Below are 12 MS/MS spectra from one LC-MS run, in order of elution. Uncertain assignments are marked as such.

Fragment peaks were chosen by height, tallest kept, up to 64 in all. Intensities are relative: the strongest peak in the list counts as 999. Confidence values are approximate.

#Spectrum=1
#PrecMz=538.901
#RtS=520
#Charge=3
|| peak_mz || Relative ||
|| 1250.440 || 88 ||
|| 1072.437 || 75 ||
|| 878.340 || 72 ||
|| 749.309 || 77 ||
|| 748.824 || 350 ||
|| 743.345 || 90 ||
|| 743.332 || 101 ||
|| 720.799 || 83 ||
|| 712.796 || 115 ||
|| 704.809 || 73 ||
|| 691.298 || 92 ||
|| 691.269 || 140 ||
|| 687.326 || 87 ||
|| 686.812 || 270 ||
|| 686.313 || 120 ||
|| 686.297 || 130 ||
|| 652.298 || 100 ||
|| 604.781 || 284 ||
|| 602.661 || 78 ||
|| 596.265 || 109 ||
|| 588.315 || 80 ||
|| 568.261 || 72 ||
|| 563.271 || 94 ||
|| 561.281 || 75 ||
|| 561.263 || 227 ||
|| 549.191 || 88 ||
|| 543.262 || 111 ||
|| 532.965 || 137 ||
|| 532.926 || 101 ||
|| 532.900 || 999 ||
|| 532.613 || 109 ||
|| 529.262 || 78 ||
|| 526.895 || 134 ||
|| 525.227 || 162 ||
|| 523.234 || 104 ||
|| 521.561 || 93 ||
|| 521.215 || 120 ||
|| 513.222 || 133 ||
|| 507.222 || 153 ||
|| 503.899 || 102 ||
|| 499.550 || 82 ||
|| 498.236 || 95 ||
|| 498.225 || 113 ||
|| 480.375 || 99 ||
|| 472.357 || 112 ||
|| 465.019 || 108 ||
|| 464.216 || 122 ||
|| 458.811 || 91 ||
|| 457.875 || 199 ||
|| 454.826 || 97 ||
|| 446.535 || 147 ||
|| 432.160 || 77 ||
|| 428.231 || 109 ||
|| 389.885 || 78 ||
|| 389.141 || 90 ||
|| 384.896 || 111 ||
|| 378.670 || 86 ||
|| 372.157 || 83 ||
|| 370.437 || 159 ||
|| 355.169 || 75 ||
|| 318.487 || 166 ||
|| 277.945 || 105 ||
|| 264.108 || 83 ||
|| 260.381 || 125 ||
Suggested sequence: ENYSH[Carbamidomethyl]HTQDDRR
Chance of being right: 65%
Not ruled out: ENYSHH[Carbamidomethyl]TQDDRR (10%); other (25%)
Too few site-determining ions to place the modification firmly.
Explained peaks for the first candidate: 561.263 = y(8)++, 604.781 = y(9)++, 686.313 = y(10)++, 457.875 = y(10)+++, 743.332 = y(11)++, 720.799 = b(11)++, 543.262 = y(4)-H2O, 596.265 = y(9)-NH3++, 532.900 = p-H2O+++

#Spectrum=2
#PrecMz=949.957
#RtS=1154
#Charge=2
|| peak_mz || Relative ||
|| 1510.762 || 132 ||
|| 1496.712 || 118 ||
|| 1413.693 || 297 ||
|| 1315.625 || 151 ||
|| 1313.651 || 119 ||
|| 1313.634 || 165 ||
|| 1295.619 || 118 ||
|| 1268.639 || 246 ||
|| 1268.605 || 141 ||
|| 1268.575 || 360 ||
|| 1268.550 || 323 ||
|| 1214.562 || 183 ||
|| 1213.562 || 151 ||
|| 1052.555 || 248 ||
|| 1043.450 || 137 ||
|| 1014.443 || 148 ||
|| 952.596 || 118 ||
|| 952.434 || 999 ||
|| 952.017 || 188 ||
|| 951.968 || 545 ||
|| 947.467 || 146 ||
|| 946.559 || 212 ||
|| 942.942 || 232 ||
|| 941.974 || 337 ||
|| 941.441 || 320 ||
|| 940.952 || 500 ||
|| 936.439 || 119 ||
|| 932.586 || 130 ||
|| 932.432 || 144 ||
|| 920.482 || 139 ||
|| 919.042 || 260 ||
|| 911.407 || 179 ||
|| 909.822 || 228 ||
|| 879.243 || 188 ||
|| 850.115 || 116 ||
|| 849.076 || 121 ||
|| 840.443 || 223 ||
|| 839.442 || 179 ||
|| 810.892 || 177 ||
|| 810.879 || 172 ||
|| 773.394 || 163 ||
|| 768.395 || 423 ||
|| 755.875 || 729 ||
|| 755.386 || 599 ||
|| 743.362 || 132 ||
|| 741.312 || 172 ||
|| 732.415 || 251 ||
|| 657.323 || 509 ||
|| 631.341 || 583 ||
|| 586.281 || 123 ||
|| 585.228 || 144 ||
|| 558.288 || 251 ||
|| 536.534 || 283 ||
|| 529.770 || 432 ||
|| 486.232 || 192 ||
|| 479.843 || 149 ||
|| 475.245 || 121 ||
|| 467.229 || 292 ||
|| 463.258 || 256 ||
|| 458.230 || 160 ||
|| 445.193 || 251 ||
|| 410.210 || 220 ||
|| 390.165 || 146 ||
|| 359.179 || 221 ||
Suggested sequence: SSSQPVTC[Carbamidomethyl]NVAHPATNTK
Chance of being right: 90%
Explained peaks: 463.258 = y(4), 631.341 = y(6), 768.395 = y(7), 839.442 = y(8), 1052.555 = y(10), 1313.634 = y(12), 657.323 = y(12)++, 755.386 = y(14)++, 390.165 = b(4), 586.281 = b(6), 1268.575 = b(12), 920.482 = y(9)-H2O, 1295.619 = y(12)-H2O, 810.892 = y(15)-NH3++, 1043.450 = b(10)-NH3, 558.288 = a(6), 940.952 = p-H2O++, 941.441 = p-NH3++

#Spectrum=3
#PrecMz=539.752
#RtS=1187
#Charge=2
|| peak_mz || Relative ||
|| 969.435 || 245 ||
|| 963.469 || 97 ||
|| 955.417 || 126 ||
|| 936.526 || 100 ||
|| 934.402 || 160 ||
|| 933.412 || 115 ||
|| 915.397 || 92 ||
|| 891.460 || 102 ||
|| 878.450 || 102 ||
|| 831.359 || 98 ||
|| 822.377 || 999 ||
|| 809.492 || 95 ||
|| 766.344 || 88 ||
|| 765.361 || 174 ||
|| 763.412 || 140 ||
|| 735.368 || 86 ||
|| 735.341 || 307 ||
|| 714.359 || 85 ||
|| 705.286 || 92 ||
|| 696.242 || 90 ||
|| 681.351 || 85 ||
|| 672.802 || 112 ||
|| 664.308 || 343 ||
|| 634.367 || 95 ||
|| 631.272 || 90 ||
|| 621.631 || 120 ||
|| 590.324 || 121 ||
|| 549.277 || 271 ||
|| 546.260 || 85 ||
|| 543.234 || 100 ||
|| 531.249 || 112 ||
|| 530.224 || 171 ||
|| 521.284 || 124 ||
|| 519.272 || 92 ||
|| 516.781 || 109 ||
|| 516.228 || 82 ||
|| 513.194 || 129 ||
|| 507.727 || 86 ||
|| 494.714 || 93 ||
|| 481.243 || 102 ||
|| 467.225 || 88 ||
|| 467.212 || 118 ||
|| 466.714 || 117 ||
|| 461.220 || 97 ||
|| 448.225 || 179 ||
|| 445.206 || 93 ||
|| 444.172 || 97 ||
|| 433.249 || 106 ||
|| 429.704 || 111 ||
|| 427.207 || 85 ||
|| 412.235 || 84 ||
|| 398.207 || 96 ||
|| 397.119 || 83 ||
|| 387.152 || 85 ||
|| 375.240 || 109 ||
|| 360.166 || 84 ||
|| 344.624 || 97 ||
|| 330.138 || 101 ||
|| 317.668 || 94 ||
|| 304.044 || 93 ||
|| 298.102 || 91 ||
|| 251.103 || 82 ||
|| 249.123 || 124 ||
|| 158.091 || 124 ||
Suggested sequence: [Carbamidomethyl]-AQSADTSWR
Chance of being right: 75%
Not ruled out: other (25%)
Explained peaks: 448.225 = y(3), 549.277 = y(4), 664.308 = y(5), 735.341 = y(6), 822.377 = y(7), 530.224 = b(5), 631.272 = b(6), 158.091 = y(1)-NH3, 933.412 = y(8)-NH3, 466.714 = y(8)-H2O++, 467.212 = y(8)-NH3++, 513.194 = b(5)-NH3

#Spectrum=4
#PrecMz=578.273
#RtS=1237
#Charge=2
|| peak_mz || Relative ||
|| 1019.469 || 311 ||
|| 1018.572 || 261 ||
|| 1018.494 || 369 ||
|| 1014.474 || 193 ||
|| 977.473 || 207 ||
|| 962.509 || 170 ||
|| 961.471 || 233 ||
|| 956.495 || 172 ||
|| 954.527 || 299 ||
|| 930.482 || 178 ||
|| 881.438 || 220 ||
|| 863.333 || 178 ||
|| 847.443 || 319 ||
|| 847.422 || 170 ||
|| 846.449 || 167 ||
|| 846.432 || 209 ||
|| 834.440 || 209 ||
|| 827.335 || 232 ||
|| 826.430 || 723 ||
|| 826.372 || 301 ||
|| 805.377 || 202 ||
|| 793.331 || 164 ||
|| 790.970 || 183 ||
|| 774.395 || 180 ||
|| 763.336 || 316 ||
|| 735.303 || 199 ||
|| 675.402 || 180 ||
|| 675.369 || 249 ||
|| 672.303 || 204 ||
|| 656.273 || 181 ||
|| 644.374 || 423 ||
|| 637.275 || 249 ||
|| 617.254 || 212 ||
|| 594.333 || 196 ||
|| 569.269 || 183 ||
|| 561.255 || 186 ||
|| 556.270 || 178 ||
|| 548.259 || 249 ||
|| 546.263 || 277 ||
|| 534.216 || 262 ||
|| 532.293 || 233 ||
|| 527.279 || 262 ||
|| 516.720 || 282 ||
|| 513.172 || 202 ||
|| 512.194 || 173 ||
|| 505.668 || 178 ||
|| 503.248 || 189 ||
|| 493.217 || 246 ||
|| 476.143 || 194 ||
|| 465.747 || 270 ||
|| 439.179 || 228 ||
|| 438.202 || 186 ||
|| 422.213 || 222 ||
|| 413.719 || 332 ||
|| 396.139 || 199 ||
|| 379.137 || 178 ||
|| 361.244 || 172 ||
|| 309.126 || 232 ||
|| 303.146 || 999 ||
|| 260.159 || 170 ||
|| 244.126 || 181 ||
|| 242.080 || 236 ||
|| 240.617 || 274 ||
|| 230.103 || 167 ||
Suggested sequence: HGDSDLQLDR
Chance of being right: 80%
Not ruled out: other (20%)
Explained peaks: 644.374 = y(5), 846.432 = y(7), 961.471 = y(8), 1018.494 = y(9), 379.137 = b(4)-H2O, 735.303 = b(7)-H2O, 569.269 = p-H2O++

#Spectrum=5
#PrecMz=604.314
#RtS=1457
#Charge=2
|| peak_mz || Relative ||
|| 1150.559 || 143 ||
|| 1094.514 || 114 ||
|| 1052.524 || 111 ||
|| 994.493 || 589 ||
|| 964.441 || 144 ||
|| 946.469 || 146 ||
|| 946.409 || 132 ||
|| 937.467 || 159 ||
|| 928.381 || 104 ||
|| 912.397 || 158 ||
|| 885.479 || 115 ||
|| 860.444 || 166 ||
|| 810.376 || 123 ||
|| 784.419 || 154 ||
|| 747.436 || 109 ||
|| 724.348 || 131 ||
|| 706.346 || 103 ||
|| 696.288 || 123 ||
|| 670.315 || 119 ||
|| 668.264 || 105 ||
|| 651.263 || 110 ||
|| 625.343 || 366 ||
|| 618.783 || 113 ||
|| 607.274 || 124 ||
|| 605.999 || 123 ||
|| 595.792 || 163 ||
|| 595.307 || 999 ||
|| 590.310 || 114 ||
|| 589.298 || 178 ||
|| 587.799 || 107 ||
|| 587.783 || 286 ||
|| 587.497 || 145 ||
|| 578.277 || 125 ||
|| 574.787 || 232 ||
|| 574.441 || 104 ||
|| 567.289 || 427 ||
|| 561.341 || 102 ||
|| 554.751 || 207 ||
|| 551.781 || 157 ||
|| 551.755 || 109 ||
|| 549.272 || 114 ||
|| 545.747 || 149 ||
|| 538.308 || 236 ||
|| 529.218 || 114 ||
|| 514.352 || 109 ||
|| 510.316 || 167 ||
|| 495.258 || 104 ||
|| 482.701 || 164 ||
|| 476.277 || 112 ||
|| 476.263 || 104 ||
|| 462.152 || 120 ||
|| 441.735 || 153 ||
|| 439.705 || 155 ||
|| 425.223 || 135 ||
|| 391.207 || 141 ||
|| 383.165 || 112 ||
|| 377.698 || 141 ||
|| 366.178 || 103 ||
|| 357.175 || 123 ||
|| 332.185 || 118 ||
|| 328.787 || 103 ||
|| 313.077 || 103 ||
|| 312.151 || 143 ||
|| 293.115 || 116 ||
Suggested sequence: [Carbamidomethyl]-RGGPISFSSSR
Chance of being right: 70%
Not ruled out: other (30%)
Explained peaks: 670.315 = y(6), 937.467 = y(9), 994.493 = y(10), 425.223 = b(4), 538.308 = b(5), 625.343 = b(6), 946.469 = b(9), 377.698 = b(7)-H2O++, 510.316 = a(5), 595.307 = p-H2O++, 595.792 = p-NH3++

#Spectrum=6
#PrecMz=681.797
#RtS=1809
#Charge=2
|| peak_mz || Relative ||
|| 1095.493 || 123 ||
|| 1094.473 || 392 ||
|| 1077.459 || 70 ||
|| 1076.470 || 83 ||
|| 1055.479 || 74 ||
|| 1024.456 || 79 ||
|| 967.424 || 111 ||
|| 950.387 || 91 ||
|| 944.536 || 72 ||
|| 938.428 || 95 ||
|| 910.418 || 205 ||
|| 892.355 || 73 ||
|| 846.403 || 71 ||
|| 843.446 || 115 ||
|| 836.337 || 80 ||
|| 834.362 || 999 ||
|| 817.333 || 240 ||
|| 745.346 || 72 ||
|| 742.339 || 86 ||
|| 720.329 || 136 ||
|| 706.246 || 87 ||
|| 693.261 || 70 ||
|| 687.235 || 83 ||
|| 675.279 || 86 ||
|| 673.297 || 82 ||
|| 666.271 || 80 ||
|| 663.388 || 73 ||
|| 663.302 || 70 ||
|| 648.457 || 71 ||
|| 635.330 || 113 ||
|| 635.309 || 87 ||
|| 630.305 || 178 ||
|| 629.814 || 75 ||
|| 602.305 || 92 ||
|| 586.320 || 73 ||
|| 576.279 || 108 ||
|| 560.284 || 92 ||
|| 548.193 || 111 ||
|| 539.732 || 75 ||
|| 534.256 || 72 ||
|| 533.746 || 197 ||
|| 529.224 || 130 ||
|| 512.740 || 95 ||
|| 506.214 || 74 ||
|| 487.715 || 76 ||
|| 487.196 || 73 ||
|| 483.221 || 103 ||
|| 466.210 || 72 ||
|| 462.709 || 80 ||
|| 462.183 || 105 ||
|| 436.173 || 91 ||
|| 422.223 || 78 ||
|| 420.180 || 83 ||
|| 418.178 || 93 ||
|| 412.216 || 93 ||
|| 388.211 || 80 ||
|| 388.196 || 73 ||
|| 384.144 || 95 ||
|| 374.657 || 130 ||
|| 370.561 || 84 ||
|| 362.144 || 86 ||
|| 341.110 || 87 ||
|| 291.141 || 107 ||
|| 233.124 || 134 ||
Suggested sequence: KFEEEGNPYYS
Chance of being right: 99%
Explained peaks: 529.224 = y(4), 534.256 = b(4), 663.302 = b(5), 720.329 = b(6), 834.362 = b(7), 466.210 = b(8)++, 1094.473 = b(9), 817.333 = b(7)-NH3, 1076.470 = b(9)-H2O, 1077.459 = b(9)-NH3

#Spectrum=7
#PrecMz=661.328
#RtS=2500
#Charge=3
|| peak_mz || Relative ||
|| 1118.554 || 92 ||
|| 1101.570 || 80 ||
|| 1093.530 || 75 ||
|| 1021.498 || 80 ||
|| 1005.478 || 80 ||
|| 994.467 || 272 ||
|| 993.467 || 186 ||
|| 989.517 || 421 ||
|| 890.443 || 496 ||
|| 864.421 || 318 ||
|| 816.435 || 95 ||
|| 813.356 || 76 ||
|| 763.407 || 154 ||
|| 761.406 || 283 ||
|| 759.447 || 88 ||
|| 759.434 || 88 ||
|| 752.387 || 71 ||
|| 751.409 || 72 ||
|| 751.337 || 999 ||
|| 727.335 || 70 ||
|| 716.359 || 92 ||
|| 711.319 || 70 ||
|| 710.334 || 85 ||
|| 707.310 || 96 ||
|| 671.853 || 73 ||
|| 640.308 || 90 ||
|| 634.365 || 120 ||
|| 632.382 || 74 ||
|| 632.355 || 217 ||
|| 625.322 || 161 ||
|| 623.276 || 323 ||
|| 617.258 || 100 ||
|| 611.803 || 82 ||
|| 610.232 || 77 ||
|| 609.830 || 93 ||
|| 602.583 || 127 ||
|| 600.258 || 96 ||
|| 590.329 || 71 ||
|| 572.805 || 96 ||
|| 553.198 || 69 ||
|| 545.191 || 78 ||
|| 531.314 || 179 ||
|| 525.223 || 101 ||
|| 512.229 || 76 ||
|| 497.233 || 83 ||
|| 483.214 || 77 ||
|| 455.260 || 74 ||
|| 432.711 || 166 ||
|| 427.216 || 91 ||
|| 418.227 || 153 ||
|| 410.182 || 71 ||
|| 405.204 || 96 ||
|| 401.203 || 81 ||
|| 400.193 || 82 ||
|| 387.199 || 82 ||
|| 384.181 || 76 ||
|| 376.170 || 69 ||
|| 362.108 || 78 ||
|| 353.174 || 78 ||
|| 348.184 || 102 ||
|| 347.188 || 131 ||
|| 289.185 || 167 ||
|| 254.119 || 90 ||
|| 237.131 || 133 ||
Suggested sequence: HVQEEQIEVEETIEAAK
Chance of being right: 99%
Explained peaks: 289.185 = y(3), 418.227 = y(4), 531.314 = y(5), 632.355 = y(6), 761.406 = y(7), 890.443 = y(8), 989.517 = y(9), 1118.554 = y(10), 237.131 = b(2), 623.276 = b(5), 751.337 = b(6), 376.170 = b(6)++, 864.421 = b(7), 432.711 = b(7)++, 993.467 = b(8), 497.233 = b(8)++, 401.203 = y(4)-NH3, 671.853 = y(12)-NH3++, 347.188 = b(3)-H2O

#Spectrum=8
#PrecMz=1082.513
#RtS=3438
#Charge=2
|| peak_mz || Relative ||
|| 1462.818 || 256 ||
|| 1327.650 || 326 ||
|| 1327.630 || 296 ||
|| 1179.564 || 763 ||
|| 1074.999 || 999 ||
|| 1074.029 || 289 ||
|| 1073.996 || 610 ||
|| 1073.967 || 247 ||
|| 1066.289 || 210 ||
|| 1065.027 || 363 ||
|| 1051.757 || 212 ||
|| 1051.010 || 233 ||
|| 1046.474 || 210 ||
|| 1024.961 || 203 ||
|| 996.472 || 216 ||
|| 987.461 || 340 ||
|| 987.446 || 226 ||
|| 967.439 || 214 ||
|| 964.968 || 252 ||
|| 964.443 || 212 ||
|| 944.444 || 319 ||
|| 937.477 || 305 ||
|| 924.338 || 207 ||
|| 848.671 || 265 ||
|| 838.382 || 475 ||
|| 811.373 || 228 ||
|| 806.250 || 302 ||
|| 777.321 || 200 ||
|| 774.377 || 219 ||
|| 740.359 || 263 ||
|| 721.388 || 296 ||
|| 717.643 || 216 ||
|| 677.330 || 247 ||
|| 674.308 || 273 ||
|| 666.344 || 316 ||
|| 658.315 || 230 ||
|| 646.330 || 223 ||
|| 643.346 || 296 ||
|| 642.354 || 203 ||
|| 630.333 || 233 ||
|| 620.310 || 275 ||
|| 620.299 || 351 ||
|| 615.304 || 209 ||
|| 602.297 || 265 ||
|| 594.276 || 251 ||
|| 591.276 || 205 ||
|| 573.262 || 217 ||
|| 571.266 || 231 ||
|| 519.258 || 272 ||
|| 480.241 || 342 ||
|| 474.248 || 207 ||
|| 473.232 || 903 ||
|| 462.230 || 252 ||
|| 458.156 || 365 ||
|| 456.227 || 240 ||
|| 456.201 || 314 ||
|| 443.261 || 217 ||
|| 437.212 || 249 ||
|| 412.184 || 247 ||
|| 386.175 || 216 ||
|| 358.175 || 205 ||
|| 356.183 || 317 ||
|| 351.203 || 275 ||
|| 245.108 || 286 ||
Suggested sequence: unassigned

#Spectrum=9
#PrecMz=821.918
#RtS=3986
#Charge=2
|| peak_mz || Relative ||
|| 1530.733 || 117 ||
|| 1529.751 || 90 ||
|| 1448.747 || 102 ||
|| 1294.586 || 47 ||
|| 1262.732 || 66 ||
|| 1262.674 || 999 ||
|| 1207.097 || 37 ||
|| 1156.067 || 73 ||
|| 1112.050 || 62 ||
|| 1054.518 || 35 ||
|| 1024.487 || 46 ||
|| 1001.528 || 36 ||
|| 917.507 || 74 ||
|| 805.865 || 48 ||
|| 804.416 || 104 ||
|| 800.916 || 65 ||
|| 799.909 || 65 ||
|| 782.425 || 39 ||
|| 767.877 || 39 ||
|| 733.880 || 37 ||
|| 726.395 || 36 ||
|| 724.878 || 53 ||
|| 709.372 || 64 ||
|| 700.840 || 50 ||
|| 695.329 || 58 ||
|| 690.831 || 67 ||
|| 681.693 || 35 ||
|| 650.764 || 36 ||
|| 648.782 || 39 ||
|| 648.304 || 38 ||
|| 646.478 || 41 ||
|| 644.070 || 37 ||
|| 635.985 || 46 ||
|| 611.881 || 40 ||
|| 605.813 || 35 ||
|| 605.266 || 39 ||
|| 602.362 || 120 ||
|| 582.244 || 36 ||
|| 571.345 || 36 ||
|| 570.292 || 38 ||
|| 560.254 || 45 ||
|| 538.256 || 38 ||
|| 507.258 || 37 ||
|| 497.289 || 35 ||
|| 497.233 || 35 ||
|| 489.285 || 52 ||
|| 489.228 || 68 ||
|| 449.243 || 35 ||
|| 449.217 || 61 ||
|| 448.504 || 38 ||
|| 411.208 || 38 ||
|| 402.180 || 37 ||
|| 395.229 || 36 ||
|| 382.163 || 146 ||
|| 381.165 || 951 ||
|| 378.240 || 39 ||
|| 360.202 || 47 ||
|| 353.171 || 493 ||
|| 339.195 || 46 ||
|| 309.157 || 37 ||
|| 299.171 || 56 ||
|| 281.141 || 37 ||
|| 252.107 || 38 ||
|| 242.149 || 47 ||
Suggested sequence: [Carbamidomethyl]-HWPTFISDIVGASR
Chance of being right: 30%
Not ruled out: H[Carbamidomethyl]WPTFISDIVGASR (10%); other (60%)
Too few site-determining ions to place the modification firmly.
Explained peaks for the first candidate: 489.285 = y(5), 602.362 = y(6), 804.416 = y(8), 917.507 = y(9), 1262.674 = y(12), 1448.747 = y(13), 724.878 = y(13)++, 381.165 = b(2), 353.171 = a(2)

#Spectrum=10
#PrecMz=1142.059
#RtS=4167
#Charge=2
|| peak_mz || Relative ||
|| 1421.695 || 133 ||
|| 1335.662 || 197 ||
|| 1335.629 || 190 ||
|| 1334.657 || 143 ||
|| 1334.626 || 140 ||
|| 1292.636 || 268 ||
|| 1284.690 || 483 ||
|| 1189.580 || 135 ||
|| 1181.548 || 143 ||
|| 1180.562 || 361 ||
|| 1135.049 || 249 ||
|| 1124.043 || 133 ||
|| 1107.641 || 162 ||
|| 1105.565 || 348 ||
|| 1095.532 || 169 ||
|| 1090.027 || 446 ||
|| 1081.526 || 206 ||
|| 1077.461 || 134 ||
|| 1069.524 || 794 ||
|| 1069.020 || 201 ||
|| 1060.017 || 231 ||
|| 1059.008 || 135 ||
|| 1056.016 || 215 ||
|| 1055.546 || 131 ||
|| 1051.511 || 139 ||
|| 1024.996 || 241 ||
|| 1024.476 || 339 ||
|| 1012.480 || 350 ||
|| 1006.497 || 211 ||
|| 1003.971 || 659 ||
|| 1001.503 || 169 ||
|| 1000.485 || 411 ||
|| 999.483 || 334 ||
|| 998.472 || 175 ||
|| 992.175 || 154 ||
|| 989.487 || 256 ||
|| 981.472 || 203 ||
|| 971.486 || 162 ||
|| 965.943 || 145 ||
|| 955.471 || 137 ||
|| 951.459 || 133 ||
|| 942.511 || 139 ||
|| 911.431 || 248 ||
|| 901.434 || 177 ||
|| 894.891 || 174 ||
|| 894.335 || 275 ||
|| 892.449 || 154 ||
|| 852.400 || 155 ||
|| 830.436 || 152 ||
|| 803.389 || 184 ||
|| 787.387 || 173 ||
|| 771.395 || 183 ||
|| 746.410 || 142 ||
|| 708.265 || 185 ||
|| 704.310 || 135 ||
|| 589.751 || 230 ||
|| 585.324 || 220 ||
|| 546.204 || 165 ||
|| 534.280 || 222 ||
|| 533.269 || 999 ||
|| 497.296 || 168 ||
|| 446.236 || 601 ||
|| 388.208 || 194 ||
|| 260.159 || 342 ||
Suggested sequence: KIDLDSDGFLTESELSSWIQ
Chance of being right: 85%
Not ruled out: other (15%)
Explained peaks: 260.159 = y(2), 446.236 = y(3), 533.269 = y(4), 1292.636 = y(11), 585.324 = b(5), 787.387 = b(7), 1334.657 = b(12), 1421.695 = b(13), 1012.480 = b(18)++, 1069.020 = b(19)++, 1003.971 = b(18)-NH3++, 1060.017 = b(19)-H2O++, 1335.662 = b(12) 13C

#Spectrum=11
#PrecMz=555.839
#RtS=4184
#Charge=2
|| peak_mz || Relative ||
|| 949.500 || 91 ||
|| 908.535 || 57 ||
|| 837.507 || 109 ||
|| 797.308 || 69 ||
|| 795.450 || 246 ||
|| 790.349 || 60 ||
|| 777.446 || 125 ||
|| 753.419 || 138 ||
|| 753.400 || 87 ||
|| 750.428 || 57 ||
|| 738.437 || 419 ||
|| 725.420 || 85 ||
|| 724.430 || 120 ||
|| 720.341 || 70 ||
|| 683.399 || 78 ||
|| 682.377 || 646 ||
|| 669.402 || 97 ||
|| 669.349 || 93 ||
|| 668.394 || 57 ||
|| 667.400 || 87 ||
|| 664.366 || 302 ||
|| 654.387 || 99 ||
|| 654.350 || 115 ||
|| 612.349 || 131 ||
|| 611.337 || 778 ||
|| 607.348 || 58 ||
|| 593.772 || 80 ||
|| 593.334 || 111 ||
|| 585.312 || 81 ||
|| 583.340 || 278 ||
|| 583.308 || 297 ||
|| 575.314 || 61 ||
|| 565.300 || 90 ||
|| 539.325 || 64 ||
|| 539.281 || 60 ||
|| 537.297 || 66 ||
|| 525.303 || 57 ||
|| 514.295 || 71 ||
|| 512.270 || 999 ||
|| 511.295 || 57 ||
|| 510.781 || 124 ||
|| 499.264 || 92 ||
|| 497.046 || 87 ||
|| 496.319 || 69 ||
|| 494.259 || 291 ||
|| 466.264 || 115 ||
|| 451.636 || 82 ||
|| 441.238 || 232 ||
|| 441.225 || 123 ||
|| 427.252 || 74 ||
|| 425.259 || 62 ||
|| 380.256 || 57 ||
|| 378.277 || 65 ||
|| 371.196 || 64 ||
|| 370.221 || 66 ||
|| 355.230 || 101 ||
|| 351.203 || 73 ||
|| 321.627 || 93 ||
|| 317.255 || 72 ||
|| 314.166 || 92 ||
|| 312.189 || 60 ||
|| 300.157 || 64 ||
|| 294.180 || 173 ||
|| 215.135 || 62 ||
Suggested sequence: ILPTLEAVAAL
Chance of being right: 50%
Not ruled out: other (50%)
Explained peaks: 667.400 = b(6), 738.437 = b(7), 837.507 = b(8), 908.535 = b(9), 668.394 = y(7)-H2O

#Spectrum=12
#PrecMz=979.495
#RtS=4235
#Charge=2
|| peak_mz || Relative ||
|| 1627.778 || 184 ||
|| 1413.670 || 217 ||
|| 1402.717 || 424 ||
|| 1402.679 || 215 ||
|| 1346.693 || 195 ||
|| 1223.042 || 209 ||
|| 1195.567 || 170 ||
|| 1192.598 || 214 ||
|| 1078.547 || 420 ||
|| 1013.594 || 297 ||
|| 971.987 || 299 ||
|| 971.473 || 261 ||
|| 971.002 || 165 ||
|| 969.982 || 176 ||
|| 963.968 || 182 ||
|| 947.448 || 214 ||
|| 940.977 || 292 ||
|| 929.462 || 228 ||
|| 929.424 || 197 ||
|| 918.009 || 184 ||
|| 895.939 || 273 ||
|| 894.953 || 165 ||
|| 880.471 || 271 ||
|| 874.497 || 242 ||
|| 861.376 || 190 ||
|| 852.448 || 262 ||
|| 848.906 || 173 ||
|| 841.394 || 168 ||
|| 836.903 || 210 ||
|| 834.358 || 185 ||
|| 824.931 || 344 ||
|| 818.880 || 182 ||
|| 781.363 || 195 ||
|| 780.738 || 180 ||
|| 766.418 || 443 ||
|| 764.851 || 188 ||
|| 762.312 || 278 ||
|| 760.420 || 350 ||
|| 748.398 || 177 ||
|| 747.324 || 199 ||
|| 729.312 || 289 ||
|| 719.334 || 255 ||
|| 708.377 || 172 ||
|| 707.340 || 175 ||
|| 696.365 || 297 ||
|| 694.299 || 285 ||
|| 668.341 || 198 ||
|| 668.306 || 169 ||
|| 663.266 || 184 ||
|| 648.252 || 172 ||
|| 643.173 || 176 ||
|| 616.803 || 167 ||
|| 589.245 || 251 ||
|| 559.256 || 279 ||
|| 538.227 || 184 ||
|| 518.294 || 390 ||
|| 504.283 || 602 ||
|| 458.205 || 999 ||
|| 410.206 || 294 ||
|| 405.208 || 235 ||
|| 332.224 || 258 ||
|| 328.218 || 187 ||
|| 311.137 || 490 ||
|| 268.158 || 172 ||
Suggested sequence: VYGSFLVNPESGYNVSLL
Chance of being right: 80%
Not ruled out: other (20%)
Explained peaks: 332.224 = y(3), 852.448 = y(8), 1078.547 = y(10), 1192.598 = y(11), 766.418 = b(7), 880.471 = b(8), 1413.670 = b(13), 748.398 = b(7)-H2O, 971.002 = p-NH3++

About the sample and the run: The material is from Homo sapiens. The study asks which C-terminal tail residues of glucagon-family class B1 GPCRs (GCGR, GIPR, GLP-1R) become phosphorylated after agonist stimulation. In this bottom-up dataset, HEK293-derived cells transiently expressing FLAG-tagged GCGR or GIPR were stimulated for 10 min with 1 µM native peptide agonist or DMSO vehicle. In a further GCGR experiment, cells were treated with a biotinylated agonist or antagonist and the receptor was enriched on streptavidin. Receptors were immunoprecipitated or enriched and digested with trypsin for phosphopeptide quantification. Recorded for this sample: strain: FreeStyle 293-F; material: cells; treatment: glucagon (1-29); dose: 1 µM; time: 10 min. Protease for the digest: trypsin.